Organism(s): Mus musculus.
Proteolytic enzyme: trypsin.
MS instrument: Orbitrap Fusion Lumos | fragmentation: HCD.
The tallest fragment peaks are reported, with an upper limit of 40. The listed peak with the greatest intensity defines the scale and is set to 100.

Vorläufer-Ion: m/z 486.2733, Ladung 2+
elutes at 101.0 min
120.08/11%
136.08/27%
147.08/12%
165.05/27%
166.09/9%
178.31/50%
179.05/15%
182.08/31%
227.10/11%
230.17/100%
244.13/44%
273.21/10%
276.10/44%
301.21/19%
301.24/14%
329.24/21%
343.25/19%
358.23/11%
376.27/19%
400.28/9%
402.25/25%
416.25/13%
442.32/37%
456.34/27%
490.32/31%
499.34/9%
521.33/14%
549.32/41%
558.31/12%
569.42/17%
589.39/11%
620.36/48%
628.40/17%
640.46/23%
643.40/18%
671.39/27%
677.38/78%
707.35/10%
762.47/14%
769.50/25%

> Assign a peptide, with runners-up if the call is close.
(+229.16)-ATFAGLY 0.99

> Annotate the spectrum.
whole tag 230.17, b5 677.38, b4 620.36, b3 549.32, y1 182.08, immonium Y 136.08, b2 402.25, b1 301.21, a3 521.33, immonium F 120.08, a1 273.21

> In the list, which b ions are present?
b1, b2, b3, b4 and b5.

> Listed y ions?
y1.